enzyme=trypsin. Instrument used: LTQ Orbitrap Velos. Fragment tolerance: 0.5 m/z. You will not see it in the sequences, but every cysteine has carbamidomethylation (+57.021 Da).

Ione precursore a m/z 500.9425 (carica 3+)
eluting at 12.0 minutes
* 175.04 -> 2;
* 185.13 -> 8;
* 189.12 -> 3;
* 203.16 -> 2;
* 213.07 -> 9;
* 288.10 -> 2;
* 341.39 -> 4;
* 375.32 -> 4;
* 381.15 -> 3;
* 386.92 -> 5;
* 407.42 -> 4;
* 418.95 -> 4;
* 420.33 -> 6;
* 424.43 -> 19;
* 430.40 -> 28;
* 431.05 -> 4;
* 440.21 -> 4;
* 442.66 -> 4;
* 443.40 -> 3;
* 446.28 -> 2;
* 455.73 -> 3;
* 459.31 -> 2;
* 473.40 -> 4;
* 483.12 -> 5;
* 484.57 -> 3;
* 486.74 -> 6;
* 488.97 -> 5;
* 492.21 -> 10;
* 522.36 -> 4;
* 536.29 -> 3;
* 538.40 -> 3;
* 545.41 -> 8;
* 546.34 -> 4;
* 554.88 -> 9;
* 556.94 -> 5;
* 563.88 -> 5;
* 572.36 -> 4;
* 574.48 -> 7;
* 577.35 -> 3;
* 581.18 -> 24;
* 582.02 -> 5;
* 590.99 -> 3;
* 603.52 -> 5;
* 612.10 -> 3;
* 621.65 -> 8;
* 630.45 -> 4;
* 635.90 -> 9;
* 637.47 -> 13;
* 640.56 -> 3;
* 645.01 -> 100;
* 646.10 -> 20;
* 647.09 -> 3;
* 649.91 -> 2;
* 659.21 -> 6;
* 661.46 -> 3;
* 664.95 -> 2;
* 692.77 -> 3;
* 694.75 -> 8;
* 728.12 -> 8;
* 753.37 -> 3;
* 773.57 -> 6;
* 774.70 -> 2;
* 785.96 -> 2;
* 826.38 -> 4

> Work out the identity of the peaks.
  175.04 y1 +R
  288.10 y2 +L
  375.32 y3 +S
  446.28 y4 +A
  574.48 y5 +Q
  545.41 y9(2+)
  581.18 y10(2+) +A
  645.01 y11(2+) +Q
  430.40 y11(3+)
  213.07 b2 +LV
  826.38 b7
  635.90 y11-H2O(2+)
  424.43 y11-H2O(3+)
  554.88 b10-H2O(2+)
  185.13 a2

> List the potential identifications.
LVQAERETQASLR (prob. 99%)

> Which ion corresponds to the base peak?
The ion y11(2+) accounts for m/z 645.01: the last 11 residues (QAERETQASLR), charge 2+.

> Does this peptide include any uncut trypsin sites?
The missed-cleavage count is 1, with no cut after R6.

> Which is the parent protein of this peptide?
Ciliary rootlet coiled-coil, rootletin (Crocc, A0A8I5ZN13), residues 975 to 987 (not unique: other genes encoding it, 1).

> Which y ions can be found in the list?
y1, y2, y3, y4, y5, y9, y10 and y11.